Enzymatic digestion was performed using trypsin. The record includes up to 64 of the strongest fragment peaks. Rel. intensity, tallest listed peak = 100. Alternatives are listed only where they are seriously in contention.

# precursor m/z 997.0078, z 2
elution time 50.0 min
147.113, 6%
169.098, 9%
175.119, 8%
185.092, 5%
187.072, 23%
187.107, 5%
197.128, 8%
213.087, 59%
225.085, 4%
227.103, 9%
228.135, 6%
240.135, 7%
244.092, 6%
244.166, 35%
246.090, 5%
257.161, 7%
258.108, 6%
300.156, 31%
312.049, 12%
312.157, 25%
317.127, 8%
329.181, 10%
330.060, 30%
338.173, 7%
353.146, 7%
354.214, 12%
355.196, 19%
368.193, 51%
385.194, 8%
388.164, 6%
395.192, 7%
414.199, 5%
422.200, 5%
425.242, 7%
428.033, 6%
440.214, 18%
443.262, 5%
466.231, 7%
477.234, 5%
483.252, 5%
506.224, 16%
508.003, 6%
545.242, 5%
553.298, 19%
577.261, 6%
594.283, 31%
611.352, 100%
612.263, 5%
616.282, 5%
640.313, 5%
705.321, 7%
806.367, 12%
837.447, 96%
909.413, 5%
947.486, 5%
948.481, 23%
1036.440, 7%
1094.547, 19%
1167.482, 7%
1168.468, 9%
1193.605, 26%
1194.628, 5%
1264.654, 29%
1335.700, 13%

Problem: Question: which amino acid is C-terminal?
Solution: Lysine, i.e. K.

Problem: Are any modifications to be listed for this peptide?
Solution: Nope.

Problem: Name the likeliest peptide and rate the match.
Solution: GEILGGMAAVEQPEPAAQPK
Estimated confidence: 0.99

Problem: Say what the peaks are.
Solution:
y1 147.113
y2 244.166
y4 443.262
y6 611.352
y8 837.447
y10 1094.547
y12 1264.654
y13 1335.700
b2 187.072
b3 300.156
y3-H2O 354.214
y3-NH3 355.196
y9-NH3 948.481
b7-H2O 640.313
internal PA 169.098
internal PE 227.103
internal LGG 228.135
internal PAA 240.135
internal GGM 246.090
internal EQ 258.108
internal GGMA 317.127
internal PAAQ 368.193
internal PEPA 395.192
internal PEPAA 466.231

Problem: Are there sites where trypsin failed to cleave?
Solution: It has none.

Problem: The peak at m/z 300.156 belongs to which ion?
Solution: m/z 300.156 corresponds to b3, i.e. the first 3 residues (GEI), charge 1+.

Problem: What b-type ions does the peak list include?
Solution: b2 and b3.

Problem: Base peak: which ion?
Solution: The ion y6 gives the peak at m/z 611.352; it corresponds to the last 6 residues (PAAQPK), charge 1+.